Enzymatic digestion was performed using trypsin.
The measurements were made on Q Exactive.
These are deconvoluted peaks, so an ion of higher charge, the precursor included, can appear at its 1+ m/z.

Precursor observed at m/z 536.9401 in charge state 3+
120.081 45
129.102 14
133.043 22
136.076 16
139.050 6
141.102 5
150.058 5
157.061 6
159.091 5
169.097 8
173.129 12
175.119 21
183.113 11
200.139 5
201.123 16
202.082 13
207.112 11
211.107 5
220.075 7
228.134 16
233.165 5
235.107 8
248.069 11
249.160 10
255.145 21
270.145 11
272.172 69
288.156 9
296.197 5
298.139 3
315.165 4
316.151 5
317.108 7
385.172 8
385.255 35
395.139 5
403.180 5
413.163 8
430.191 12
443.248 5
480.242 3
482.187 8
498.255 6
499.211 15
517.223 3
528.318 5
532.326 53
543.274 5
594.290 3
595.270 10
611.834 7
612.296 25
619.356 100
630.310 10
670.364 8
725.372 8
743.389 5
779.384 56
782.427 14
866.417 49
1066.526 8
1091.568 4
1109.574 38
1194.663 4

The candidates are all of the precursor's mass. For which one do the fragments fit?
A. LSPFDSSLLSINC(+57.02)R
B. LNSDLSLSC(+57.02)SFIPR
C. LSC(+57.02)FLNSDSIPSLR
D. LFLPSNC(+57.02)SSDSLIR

It is B, LNSDLSLSC(+57.02)SFIPR.

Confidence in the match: 99%
Explained peaks: 619.36: y5, 272.17: y2, 779.38: y6, 532.33: y4, 866.42: y7, 120.08: Imm-F, 385.26: y3, 612.30: b6-H2O, 133.04: Imm-C(cam), 255.15: y2-NH3, 175.12: y1, 201.12: internal LS, 228.13: b2, 202.08: internal NS, 430.19: b4, 173.13: internal LS-CO, 270.15: internal SLS-H2O, 183.11: internal LS-H2O, 248.07: internal SC(+57.02), 207.11: internal SF-CO, 630.31: b6, 288.16: internal SLS, 413.16: b4-NH3, 235.11: internal SF, 1066.53: y9, 317.11: internal NSD, 220.08: internal SC(+57.02)-CO, 743.39: b7, 316.15: internal SDL, 211.11: b2-NH3, 403.18: internal SDLS, 395.14: internal C(+57.02)SF, 543.27: b5, 200.14: a2, 315.17: b3, 298.14: b3-NH3